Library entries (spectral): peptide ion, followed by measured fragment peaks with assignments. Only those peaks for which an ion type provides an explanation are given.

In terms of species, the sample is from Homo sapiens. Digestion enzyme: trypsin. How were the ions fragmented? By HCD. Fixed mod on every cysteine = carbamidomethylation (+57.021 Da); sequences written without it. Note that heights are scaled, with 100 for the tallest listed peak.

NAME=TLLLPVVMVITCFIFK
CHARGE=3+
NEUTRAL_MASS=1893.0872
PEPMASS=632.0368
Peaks
104.053; 36 [Imm-M]
120.081; 39 [Imm-F]
129.102; 20 [y1-H2O+]
130.086; 14 [y1-NH3+]
133.043; 8 [Imm-C(cam)]
147.113; 22 [y1+]
185.165; 11 [int. VI-CO]
187.144; 100 [a2+]
197.129; 52 [b2-H2O+]
199.181; 11 [int. LL-CO]
203.121; 20 [int. VM-CO]
211.144; 8 [int. LP]
213.160; 6 [int. VI]
215.139; 71 [b2+]
227.175; 11 [int. LL]
231.116; 14 [int. VM]
233.165; 10 [int. FI-CO]
261.160; 8 [int. FI]
262.085; 21 [int. TC]
276.170; 6 [y2-H2O+]
280.111; 11 [int. CF-CO]
294.181; 37 [y2+]
296.197; 47 [int. PVV]
308.106; 15 [int. CF]
310.212; 14 [b3-H2O+]
328.223; 53 [b3+]
357.158; 10 [int. ITC-H2O]
375.169; 6 [int. ITC]
407.265; 15 [y3+]
409.154; 31 [int. TCF]
409.279; 8 [int. LPVV]
421.191; 15 [int. CFI]
423.298; 6 [b4-H2O+]
427.238; 22 [int. PVVM]
441.307; 16 [b4+]
522.239; 22 [int. ITCF]
526.305; 11 [int. PVVMV]
554.334; 18 [y4+]
637.433; 10 [b6+]
639.388; 6 [int. PVVMVI]
714.364; 21 [y5+]
815.412; 38 [y6+]
928.496; 29 [y7+]
1027.563; 12 [y8+]
1158.610; 6 [y9+]
Estimated probability: 99%

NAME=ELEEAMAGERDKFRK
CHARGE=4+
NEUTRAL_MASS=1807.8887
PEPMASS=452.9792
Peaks
102.056; 31 [a1+]
104.053; 23 [Imm-M]
120.081; 12 [Imm-F]
129.066; 10 [int. AG]
129.102; 28 [y1-H2O+]
147.113; 5 [y1+]
175.090; 12 [int. AM-CO]
203.085; 5 [int. AM]
215.139; 21 [a2+]
225.123; 13 [b2-H2O+]
231.098; 8 [int. EE-CO]
241.082; 14 [int. EE-H2O]
243.135; 4 [b2+]
259.093; 6 [int. EE]
312.119; 15 [int. EEA-H2O]
330.130; 4 [int. EEA]
354.166; 5 [b3-H2O+]
369.540; 8 [y9+++]
450.281; 8 [y3+]
509.776; 5 [y8-NH3++]
518.289; 51 [y8++]
544.807; 6 [y9-H2O++]
545.296; 12 [y9-NH3++]
553.808; 100 [y9++]
578.375; 6 [y4+]
610.816; 5 [y10-NH3++]
619.328; 31 [y10++]
654.845; 22 [y11++]
710.861; 5 [y12-NH3++]
719.359; 5 [y12++]
Estimated probability: 99%